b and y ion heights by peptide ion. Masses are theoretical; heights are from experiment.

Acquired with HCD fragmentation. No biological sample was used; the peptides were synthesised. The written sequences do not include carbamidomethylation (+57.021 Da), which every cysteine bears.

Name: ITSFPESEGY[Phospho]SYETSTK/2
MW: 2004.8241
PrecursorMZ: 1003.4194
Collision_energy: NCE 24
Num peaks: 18
147.113 1 y1
215.139 5 b2
302.171 3 b3
335.193 3 y3
436.240 5 y4
449.239 5 b4
565.283 1 y5
675.335 2 b6
779.303 100 y13²⁺
815.378 5 y7
852.837 22 y14²⁺
891.409 2 b8
896.353 16 y15²⁺
946.877 5 y16²⁺
1115.429 15 y9
1244.472 4 y10
1331.504 9 y11
1557.599 38 y13

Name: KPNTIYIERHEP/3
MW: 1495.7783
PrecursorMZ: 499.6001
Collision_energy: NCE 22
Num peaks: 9
116.071 44 y1
269.640 8 y4²⁺
554.330 8 b5
626.844 32 b10²⁺
636.323 8 y10²⁺
667.316 4 y5
684.849 76 y11²⁺
691.365 100 b11²⁺
717.393 8 b6

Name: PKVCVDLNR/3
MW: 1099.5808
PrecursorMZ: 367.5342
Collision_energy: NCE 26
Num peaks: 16
175.119 23 y1
201.627 3 y3²⁺
226.155 8 b2
243.131 3 b4²⁺
289.162 33 y2
292.665 3 b5²⁺
325.223 6 b3
350.178 9 b6²⁺
402.246 69 y3
485.254 13 b4
502.271 16 y8²⁺
517.273 100 y4
584.323 3 b5
616.341 13 y5
699.349 6 b6
875.440 3 y7